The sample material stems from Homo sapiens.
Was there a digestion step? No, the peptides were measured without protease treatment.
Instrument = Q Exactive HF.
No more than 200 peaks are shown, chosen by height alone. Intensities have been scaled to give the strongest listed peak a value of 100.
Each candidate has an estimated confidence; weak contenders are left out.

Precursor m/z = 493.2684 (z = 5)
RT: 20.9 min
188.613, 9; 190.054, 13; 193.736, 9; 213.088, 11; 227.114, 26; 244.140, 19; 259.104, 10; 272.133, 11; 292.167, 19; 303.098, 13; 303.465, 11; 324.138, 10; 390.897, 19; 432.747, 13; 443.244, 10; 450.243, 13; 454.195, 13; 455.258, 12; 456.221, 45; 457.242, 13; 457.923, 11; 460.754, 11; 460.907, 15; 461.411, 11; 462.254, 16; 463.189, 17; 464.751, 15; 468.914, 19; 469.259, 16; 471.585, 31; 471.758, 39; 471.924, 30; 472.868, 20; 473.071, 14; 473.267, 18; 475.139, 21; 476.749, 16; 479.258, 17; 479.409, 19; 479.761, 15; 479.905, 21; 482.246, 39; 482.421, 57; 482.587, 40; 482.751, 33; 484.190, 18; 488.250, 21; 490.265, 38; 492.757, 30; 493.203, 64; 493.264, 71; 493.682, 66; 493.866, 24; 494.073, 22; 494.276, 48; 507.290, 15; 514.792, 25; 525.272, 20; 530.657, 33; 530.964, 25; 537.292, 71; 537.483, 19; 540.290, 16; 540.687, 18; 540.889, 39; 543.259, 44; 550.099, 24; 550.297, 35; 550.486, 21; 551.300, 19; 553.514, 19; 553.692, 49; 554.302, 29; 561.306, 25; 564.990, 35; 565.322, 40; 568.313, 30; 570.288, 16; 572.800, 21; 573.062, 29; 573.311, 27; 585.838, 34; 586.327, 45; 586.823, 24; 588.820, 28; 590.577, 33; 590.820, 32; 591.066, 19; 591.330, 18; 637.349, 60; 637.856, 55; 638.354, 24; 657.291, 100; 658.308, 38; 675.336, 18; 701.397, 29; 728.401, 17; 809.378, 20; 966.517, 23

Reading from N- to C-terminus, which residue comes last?
Glycine, i.e. G.

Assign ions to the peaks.
y6 675.336, y8 +YK 966.517, y9++ +I 540.290, y10++ +P 588.820, y11++ +P 637.349, y12++ +K 701.397, y14+++ +YK 564.990, b2 +SR 244.140, b4 +PD 456.221, b5 +S 543.259, b5++ 272.133, b6 +N 657.291, y6-NH3 658.308, b2-NH3 227.114, y14+++ isotope 565.322, y11++ isotope 637.856, y11++ 2nd isotope 638.354

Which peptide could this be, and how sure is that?
SRPDSNIYKKPPIYKQRESVG (99%)